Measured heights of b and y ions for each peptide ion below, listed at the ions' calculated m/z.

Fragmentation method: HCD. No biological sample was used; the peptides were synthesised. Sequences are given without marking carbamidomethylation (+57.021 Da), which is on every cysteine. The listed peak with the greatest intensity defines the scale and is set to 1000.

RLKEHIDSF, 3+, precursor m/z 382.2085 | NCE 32
166.086  940 "y1"
253.118  120 "y2"
270.192  70 "b2"
332.698  1000 "b5²⁺"
389.240  300 "b6²⁺"
398.287  80 "b3"
446.754  390 "b7²⁺"
490.270  260 "b8²⁺"
527.330  130 "b4"
664.389  390 "b5"

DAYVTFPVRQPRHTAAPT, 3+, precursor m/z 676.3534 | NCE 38
120.066  20 "y1"
187.071  200 "b2"
217.118  1000 "y2"
288.155  70 "y3"
350.135  340 "b3"
449.203  40 "b4"
550.251  20 "b5"
567.810  10 "y10²⁺"
597.299  20 "y6"
617.344  30 "y11²⁺"
665.871  180 "y12²⁺"
715.881  30 "b12²⁺"
739.405  200 "y13²⁺"
789.929  690 "y14²⁺"
839.463  430 "y15²⁺"
850.453  50 "y8"
870.452  120 "b15²⁺"
905.971  80 "b16²⁺"
920.995  170 "y16²⁺"
978.512  20 "y9"

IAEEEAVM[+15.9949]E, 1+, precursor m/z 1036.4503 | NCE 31
185.128  160 "b2"
295.096  1000 "y2"
314.171  300 "b3"
394.164  380 "y3"
443.214  340 "b4"
465.201  130 "y4"
572.256  270 "b5"
594.244  50 "y5"
643.293  630 "b6"
742.362  210 "b7"
889.397  80 "b8"

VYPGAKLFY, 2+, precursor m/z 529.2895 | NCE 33
182.081  160 "y1"
263.139  130 "b2"
329.150  70 "y2"
398.224  1000 "y7²⁺"
479.755  30 "y8²⁺"
570.329  50 "y4"
641.366  50 "y5"
698.387  210 "y6"
795.440  530 "y7"

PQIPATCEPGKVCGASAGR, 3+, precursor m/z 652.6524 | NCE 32
175.119  30 "y1"
226.119  950 "b2"
339.203  230 "b3"
390.210  30 "y4"
453.235  20 "y9²⁺"
518.268  60 "y6"
530.272  140 "y11²⁺"
674.808  50 "y13²⁺"
678.299  150 "y7"
725.332  120 "y14²⁺"
760.851  80 "y15²⁺"
777.367  120 "y8"
809.377  1000 "y16²⁺"
865.919  160 "y17²⁺"
897.413  10 "b8"
905.462  30 "y9"
962.484  50 "y10"
1059.536  410 "y11"
1188.579  50 "y12"
1348.610  30 "y13"
1449.657  20 "y14"
1520.694  10 "y15"

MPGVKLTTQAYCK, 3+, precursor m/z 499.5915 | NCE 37
147.113  390 "y1"
307.143  1000 "y2"
470.207  510 "y3"
541.244  470 "y4"
556.792  170 "y9²⁺"
634.837  120 "y11²⁺"
669.302  180 "y5"
683.363  160 "y12²⁺"
770.350  330 "y6"
871.398  410 "y7"
984.482  440 "y8"
1112.577  190 "y9"

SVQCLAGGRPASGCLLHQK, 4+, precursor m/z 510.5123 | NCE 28
147.113  34 "y1"
187.108  276 "b2"
275.171  69 "y2"
315.166  69 "b3"
412.230  80 "y3"
428.229  11 "y7²⁺"
441.903  34 "y12³⁺"
460.910  195 "y13³⁺"
484.589  230 "y14³⁺"
522.284  138 "y15³⁺"
525.314  69 "y4"
555.790  34 "y10²⁺"
575.628  184 "y16³⁺"
618.314  218 "y17³⁺"
638.398  23 "y5"
659.318  11 "b6"
662.351  103 "y12²⁺"
690.862  689 "y13²⁺"
726.380  1000 "y14²⁺"
782.922  368 "y15²⁺"
855.451  11 "y7"
862.938  69 "y16²⁺"
1110.572  11 "y10"

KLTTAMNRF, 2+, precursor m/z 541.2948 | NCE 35
166.086  33 "y1"
242.186  178 "b2"
322.187  22 "y2"
343.234  44 "b3"
436.230  44 "y3"
458.755  44 "b8²⁺"
567.271  122 "y4"
638.308  189 "y5"
739.356  311 "y6"
840.403  1000 "y7"
953.487  389 "y8"

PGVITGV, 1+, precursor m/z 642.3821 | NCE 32
155.081  260 "b2"
175.108  20 "y2"
254.150  1000 "b3"
276.155  80 "y3"
367.234  300 "b4"
389.239  50 "y4"
468.282  100 "b5"
525.303  50 "b6"

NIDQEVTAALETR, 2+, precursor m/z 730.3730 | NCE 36
175.119  230 "y1"
228.134  380 "b2"
276.167  480 "y2"
343.161  160 "b3"
405.209  130 "y3"
471.220  40 "b4"
518.293  160 "y4"
589.330  290 "y5"
600.262  80 "b5"
660.367  340 "y6"
761.415  1000 "y7"
860.484  800 "y8"
989.526  580 "y9"
1117.585  320 "y10"
1232.612  770 "y11"